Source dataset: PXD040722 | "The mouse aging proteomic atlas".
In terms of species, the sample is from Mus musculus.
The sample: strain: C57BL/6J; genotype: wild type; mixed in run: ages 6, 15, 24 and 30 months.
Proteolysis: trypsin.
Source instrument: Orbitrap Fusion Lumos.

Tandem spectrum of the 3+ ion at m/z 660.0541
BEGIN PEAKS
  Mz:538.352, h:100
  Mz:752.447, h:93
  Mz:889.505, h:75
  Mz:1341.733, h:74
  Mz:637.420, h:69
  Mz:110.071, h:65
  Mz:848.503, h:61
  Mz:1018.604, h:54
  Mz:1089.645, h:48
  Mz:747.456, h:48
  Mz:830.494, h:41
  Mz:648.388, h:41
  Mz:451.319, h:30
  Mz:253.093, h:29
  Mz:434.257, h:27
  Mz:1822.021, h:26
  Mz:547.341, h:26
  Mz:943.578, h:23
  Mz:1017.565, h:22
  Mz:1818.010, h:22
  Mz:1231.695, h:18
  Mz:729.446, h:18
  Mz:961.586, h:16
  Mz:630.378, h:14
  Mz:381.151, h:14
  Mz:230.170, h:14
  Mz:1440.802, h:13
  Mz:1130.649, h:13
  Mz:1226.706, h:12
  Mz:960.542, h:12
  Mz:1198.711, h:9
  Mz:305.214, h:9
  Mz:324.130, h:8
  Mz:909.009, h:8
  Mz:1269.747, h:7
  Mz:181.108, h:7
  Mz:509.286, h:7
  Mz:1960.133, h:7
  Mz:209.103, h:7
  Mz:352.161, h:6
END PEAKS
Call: [TMTpro]-EITVTLGAHDVSK[TMTpro]
Match probability: 0.99
Mass error: +0.6 ppm
Bonds covered: 12 of 12
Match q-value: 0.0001
Precursor neutral mass: 1977.140 Da
Fragment annotation:
mz,ion
451.319,y1
538.352,y2
637.420,y3
752.447,y4
889.505,y5
960.542,y6
1017.565,y7
509.286,y7^2
1130.649,y8
1231.695,y9
434.257,b1
547.341,b2
648.388,b3
747.456,b4
848.503,b5
961.586,b6
1018.604,b7
1089.645,b8
1226.706,b9
1341.733,b10
1440.802,b11
630.378,b3-H2O
729.446,b4-H2O
830.494,b5-H2O
943.578,b6-H2O
1198.711,a9
181.108,int(AH-CO)
209.103,int(AH)
253.093,int(HD)
324.130,int(AHD)
352.161,int(HDV)
381.151,int(GAHD)
110.071,H immonium
305.214,tag ion